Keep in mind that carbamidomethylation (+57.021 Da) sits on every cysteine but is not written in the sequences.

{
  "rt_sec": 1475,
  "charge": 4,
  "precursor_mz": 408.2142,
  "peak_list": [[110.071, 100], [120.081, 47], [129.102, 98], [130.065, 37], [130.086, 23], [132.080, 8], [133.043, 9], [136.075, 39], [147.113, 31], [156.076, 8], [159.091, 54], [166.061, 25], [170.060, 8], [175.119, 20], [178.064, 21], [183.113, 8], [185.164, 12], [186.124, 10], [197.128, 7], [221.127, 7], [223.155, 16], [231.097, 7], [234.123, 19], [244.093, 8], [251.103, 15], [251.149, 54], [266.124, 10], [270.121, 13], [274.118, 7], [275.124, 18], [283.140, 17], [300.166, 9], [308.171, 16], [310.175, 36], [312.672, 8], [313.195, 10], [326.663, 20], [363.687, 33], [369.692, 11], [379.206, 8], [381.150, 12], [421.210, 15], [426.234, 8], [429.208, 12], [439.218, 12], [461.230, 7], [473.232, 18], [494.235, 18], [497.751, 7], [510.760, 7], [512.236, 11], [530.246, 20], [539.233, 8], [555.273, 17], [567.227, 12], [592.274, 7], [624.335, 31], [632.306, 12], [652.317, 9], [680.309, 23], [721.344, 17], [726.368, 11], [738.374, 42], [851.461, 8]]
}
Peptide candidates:
1. VLHQDWLNGKEYK, almost certain, 99%
Mods: none | Formula: C75H112N20O21 | Error: -2.1 ppm | Matched intensity: 53% | Backbone bonds with an ion: 7 of 12 | Observed mass: 1628.828 Da
Marked peaks:
- imm(H), 110.071
- y1-H2O, 129.102
- y1-NH3, 130.086
- imm(Y), 136.075
- y1, 147.113
- imm(W), 159.091
- a2, 185.164
- int. NGK, 300.166
- y2, 310.175
- y5++, 312.672
- y6++, 369.692
- int. LHQ, 379.206
- int. HQD, 381.150
- y3-H2O, 421.210
- y7++, 426.234
- int. NGKE, 429.208
- y3, 439.218
- y11+++, 473.232
- int. LHQD, 494.235
- y8-NH3++, 510.760
- int. HQDW, 567.227
- y5, 624.335
- y10-NH3++, 632.306
- b11-NH3++, 652.317
- y6-NH3, 721.344
- y6, 738.374
- y7, 851.461

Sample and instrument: Sample source (organism): Homo sapiens. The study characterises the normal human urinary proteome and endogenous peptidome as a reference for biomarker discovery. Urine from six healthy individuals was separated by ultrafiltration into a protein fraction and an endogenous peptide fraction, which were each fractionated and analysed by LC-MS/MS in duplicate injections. Experimental condition: material: urine; clinical group: healthy; extract: protein fraction (ultrafiltration retentate, digested); fraction: fraction 7-9; method: LC-MS/MS, Q Exactive. Ions fragmented via HCD.